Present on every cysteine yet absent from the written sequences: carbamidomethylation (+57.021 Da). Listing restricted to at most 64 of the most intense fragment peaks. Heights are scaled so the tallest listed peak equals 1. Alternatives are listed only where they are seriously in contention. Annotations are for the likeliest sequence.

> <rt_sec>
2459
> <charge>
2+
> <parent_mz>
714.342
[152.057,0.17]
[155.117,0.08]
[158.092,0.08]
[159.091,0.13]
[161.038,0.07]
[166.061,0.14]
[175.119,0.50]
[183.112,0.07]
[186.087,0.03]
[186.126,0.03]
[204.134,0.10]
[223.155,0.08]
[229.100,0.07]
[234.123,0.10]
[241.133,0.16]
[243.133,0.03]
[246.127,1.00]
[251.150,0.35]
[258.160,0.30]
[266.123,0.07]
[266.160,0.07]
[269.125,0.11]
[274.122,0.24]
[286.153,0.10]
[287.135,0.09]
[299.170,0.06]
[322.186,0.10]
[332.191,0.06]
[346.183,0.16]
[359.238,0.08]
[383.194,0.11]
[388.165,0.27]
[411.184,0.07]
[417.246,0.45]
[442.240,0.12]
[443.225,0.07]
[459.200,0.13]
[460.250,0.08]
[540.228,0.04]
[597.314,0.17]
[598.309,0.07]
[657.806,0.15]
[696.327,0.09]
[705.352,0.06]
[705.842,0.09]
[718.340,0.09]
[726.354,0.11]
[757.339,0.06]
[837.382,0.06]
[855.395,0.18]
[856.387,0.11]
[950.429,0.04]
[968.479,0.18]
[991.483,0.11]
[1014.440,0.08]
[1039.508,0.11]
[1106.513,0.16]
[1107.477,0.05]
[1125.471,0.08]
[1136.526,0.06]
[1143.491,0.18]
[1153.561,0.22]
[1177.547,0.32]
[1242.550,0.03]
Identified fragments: y2 +GK (204.13) | y3 +Q (332.19) | y4 +Q (460.25) | y5 +H (597.31) | y6 +E (726.35) | y7 +E (855.40) | y8 +L (968.48) | y9 +A (1039.51) | y10 +N (1153.56) | b2 +CL (274.12) | b3 +N (388.17) | b4 +A (459.20) | y4-H2O (442.24) | y4-NH3 (443.23) | y7-H2O (837.38) | y10-NH3 (1136.53) | a2 (246.13) | int LNA (299.17)
Assignment: CLNALEEHQQGK isolated at M+1
ID confidence: 90%
Monoisotopic mass: 1425.6671 Da
Matched intensity: 36%
Bond coverage: 9 of 11
Observed mass: 1426.669 Da (M+1 peak)
Further peaks fit a co-eluting peptide: IHADSSVSVADNGR, charge 2, m/z 714.35; its peaks: y1 (175.12) | b2 (251.15) | b3 (322.19) | y3 (346.18) | y10 (991.48) | y11 (1106.51) | y12 (1177.55)

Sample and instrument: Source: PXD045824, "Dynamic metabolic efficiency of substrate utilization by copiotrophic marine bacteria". Species listed for the study: Alteromonas macleodii and Ruegeria pomeroyi DSS-3. The sample: strain: DSS-3; material: cells; medium: glucose + acetate. Digestion of the proteins employed trypsin. What were the spectra measured on? Orbitrap Fusion.